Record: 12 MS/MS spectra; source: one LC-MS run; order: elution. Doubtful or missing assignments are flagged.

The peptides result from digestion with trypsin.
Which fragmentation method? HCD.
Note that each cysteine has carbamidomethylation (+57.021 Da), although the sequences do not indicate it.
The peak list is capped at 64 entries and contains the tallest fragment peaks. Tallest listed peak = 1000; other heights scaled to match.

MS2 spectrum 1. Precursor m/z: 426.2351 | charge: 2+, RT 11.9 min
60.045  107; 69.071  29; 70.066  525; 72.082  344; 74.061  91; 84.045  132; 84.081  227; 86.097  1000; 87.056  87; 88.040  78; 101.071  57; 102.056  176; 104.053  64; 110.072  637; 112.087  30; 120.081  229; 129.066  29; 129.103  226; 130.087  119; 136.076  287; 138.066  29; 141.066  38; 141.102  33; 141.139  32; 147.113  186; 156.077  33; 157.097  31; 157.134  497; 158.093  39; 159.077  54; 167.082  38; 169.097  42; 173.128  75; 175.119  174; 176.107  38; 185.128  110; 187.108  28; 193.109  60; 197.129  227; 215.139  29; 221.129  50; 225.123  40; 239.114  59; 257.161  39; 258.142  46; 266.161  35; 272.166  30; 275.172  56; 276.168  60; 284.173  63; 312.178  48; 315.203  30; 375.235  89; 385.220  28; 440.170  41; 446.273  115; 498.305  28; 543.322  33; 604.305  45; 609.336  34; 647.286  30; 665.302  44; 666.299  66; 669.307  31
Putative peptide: TLFDVTR 30%
Ions assigned: 72.082: immonium V, 74.061: a(1), 86.097: immonium L/I, 88.040: immonium D, 112.087: immonium R-17, 120.081: immonium F, 158.093: y(1)-17, 175.119: y(1), 197.129: b(2)-18, 215.139: b(2), 276.168: y(2), 375.235: y(3)

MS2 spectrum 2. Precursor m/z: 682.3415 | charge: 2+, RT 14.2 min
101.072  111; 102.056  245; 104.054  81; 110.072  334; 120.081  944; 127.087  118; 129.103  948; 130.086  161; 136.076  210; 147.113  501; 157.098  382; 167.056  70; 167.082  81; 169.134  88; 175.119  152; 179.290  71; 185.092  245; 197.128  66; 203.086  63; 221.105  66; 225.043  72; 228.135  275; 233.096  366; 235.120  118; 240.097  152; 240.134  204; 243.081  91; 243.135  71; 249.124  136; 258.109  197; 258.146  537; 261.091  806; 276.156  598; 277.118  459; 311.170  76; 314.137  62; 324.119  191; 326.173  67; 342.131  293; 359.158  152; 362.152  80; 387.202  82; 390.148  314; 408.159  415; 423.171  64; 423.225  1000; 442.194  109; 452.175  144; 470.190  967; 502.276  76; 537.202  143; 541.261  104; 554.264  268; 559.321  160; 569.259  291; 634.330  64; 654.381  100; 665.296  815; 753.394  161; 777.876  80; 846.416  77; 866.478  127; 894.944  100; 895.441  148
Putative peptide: unknown

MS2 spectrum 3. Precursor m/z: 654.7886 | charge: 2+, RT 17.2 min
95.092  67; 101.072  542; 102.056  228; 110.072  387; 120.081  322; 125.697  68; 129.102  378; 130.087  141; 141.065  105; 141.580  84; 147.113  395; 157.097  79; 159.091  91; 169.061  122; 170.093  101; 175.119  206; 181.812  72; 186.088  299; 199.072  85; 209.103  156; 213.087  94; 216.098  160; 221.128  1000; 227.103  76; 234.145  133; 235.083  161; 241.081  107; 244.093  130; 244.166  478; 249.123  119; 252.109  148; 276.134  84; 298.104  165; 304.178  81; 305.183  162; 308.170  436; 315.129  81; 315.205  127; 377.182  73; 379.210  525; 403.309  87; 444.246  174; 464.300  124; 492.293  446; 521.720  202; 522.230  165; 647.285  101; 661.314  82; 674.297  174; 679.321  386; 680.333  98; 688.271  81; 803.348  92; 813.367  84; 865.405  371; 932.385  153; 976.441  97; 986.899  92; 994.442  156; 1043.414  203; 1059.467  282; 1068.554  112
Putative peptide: TFQEEDDEAPK 90%
Mods: none
Theoretical neutral mass: 1307.5517 Da
Order not fixed by the main ion series: T1-F2
Ions assigned: 101.072: immonium Q, 102.056: immonium E, 120.081: immonium F, 129.102: y(1)-18, 130.087: y(1)-17, 147.113: y(1), 221.128: a(2), 244.166: y(2), 249.123: b(2), 315.205: y(3), 377.182: b(3), 444.246: y(4), 521.720: y(9)-18^2, 674.297: y(6), 803.348: y(7), 932.385: y(8), 1043.414: y(9)-17
Further peaks fit a co-eluting peptide: ANEEWGTSEASK [z=2] - 186.088: b(2), 234.145: y(2), 305.183: y(3), 315.129: b(3), 865.405: y(8), 994.442: y(9)

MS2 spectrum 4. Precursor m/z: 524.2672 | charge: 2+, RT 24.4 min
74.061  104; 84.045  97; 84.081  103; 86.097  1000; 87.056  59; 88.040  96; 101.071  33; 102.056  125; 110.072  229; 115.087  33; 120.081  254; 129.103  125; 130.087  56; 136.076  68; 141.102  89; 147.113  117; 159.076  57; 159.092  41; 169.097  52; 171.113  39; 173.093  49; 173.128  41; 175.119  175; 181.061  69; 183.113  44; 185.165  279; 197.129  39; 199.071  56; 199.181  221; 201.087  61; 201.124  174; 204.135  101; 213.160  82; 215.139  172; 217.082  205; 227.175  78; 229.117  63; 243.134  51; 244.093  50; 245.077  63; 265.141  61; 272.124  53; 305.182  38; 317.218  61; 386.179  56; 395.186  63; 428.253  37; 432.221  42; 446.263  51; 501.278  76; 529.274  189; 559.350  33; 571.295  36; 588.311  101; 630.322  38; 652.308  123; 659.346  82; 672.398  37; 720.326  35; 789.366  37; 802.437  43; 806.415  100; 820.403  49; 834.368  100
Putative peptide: unidentified

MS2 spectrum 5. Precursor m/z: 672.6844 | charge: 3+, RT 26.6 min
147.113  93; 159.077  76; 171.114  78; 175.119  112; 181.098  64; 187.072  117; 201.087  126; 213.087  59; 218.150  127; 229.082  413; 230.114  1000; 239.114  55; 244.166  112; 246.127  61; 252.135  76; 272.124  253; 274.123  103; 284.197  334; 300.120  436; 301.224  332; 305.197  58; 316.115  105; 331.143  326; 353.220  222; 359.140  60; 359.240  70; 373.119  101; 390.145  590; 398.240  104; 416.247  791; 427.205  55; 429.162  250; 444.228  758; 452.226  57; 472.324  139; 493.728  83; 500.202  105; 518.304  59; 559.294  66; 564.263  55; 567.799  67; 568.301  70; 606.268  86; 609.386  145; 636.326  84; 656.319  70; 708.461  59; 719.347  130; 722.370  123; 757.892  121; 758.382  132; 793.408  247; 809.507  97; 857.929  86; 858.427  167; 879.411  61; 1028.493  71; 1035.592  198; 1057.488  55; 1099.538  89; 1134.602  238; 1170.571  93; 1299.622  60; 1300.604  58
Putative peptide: none found

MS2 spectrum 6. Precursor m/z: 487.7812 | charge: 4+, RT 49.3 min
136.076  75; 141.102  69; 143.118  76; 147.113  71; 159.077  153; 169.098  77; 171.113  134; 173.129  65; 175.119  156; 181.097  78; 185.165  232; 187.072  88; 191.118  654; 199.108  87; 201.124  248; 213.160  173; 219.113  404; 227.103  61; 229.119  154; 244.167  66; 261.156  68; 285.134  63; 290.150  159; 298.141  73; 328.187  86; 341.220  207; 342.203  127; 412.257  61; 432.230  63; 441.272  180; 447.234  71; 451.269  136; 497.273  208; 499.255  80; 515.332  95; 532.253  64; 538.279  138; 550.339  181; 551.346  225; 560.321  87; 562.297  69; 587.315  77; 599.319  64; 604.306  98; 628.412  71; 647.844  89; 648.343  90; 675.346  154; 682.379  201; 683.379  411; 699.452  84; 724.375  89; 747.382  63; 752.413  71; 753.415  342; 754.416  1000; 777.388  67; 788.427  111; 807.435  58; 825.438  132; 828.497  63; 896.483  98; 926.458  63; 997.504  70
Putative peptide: not identified

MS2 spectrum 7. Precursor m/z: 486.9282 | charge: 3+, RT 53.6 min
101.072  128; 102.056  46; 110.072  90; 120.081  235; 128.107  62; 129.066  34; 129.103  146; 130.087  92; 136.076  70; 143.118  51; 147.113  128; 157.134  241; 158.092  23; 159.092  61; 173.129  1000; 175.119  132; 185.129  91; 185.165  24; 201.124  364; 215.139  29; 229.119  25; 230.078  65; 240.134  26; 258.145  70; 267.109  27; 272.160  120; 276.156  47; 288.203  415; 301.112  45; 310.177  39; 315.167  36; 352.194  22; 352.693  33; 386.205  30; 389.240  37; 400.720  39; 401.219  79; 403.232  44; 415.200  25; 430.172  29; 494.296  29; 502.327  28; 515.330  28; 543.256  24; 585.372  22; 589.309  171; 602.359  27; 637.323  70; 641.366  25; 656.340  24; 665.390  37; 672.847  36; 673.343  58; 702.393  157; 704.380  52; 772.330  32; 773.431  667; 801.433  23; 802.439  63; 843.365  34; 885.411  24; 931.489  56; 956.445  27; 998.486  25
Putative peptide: LAGGDIEHYLLEK selected as M+1 90%
Mods: none
Theoretical neutral mass: 1456.7562 Da
Order not fixed by the main ion series: G3-I6
Ions assigned: 102.056: immonium E, 110.072: immonium H, 129.103: y(1)-18, 130.087: y(1)-17, 136.076: immonium Y, 147.113: y(1), 157.134: a(2), 185.129: b(2), 258.145: y(2)-18, 276.156: y(2), 389.240: y(3), 502.327: y(4), 637.323: y(11)^2, 656.340: b(12)^2, 665.390: y(5), 672.847: y(12)^2, 673.343: y(12)^2 M+1, 802.439: y(6), 931.489: y(7), 956.445: b(9)

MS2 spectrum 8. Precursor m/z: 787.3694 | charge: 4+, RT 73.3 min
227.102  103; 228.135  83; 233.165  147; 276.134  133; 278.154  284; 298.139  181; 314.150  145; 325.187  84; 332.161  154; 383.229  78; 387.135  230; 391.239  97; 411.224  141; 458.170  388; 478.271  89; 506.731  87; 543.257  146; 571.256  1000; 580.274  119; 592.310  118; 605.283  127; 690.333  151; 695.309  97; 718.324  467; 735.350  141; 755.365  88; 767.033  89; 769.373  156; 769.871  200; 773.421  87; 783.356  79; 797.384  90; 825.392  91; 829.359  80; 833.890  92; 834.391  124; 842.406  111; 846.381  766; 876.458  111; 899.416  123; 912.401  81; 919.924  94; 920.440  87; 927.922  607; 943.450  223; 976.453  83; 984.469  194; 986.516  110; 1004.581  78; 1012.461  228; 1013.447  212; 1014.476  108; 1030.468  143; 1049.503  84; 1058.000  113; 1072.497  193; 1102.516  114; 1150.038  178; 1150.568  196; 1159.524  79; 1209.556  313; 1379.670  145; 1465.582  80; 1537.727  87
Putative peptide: not identified
Several fragments fit a peptide of similar m/z: CPEALFQPSFLGMESAGIHETSYNSIMK [z=4] - 278.154: y(2), 387.135: b(3), 391.239: y(3), 458.170: b(4), 478.271: y(4), 571.256: b(5), 592.310: y(5), 718.324: b(6), 842.406: y(7), 846.381: b(7), 943.450: y(8), 1030.468: b(9), 1072.497: y(9), 1209.556: y(10), 1379.670: y(12), 1537.727: y(14)

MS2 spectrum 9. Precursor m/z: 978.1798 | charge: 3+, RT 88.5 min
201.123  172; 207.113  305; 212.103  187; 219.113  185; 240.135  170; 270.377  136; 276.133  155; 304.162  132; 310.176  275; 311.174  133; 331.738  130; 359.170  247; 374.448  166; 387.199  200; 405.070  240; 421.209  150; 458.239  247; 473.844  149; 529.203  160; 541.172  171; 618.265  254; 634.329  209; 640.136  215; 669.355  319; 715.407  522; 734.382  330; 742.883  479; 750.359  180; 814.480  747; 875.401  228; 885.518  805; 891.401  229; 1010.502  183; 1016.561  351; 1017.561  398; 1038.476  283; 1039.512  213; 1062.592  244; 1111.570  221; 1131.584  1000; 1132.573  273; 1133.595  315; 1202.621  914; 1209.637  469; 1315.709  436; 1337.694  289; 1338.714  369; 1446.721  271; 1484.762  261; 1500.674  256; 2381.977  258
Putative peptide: not identified

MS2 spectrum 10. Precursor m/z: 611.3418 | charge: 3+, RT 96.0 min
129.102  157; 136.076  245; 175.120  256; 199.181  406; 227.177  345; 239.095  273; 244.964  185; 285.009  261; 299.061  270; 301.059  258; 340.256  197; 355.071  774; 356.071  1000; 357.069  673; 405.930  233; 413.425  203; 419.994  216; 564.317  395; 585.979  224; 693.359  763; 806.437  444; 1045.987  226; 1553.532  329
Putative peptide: ILLVAQGEMALEEFLR 90%
Mods: none
Theoretical neutral mass: 1830.9914 Da
Order not fixed by the main ion series: V4-A10, E13-L15
Ions assigned: 175.120: y(1), 199.181: a(2), 227.177: b(2), 340.256: b(3), 564.317: y(4), 693.359: y(5), 806.437: y(6)

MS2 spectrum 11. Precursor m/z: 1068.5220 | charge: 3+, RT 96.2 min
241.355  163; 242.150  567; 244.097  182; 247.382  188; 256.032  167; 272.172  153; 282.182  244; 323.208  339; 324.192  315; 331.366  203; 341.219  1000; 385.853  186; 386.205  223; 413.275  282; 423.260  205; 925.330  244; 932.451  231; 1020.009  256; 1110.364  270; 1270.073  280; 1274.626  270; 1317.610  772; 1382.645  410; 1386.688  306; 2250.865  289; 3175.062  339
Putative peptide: none found

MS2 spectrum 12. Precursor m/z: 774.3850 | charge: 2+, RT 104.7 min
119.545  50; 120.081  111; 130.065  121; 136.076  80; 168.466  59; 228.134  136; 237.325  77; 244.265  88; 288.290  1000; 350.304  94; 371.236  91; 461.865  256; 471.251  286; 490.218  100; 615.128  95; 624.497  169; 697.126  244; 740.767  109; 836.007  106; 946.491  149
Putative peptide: EEIVMSVGLCPTGR 55%
Ions assigned: 471.251: b(4), 946.491: y(9)